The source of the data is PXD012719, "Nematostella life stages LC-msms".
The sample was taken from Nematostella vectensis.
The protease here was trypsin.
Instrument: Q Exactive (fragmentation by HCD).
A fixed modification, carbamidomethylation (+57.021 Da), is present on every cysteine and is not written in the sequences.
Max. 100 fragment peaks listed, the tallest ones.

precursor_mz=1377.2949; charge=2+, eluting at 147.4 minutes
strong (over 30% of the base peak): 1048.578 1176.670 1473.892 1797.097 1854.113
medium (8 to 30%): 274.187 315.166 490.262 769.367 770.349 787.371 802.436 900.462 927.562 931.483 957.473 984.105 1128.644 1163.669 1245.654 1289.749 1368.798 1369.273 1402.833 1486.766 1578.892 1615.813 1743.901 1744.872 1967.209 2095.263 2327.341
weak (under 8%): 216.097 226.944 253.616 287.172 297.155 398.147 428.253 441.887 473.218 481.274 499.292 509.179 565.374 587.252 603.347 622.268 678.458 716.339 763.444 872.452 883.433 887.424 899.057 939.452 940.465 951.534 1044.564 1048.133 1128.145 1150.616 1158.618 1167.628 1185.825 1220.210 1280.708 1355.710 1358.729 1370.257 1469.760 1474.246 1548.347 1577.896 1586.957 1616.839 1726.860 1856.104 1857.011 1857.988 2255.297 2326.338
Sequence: NTVIACGALGPLLALIKPSTSIQFLR
Confidence: 99%
Formula: C125H213N33O34S
Calculated mass: 2752.5673 Da
Precursor mass error: +2.9 ppm
Share of listed intensity explained: 71%
Bond coverage: 17 of 25
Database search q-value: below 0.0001
Fragment matches: 763.44: y6, 951.53: y8, 1048.58: y9, 1176.67: y10, 1289.75: y11, 1402.83: y12, 1473.89: y13, 1586.96: y14, 1797.10: y16, 899.06: y16²⁺, 1854.11: y17, 927.56: y17²⁺, 1967.21: y18, 984.11: y18²⁺, 2095.26: y20, 1048.13: y20²⁺, 2255.30: y21, 1128.15: y21²⁺, 2326.34: y22, 1163.67: y22²⁺, 1220.21: y23²⁺, 216.10: b2, 315.17: b3, 428.25: b4, 499.29: b5, 716.34: b7, 787.37: b8, 900.46: b9, 957.47: b10, 1167.63: b12, 1280.71: b13, 1577.90: b16, 297.16: b3-H2O, 481.27: b5-H2O, 769.37: b8-H2O, 770.35: b8-NH3, 883.43: b9-NH3, 940.47: b10-NH3, 287.17: a3, 1368.80: parent-NH3²⁺, 1128.64: y21²⁺ iso1, 2327.34: y22 iso1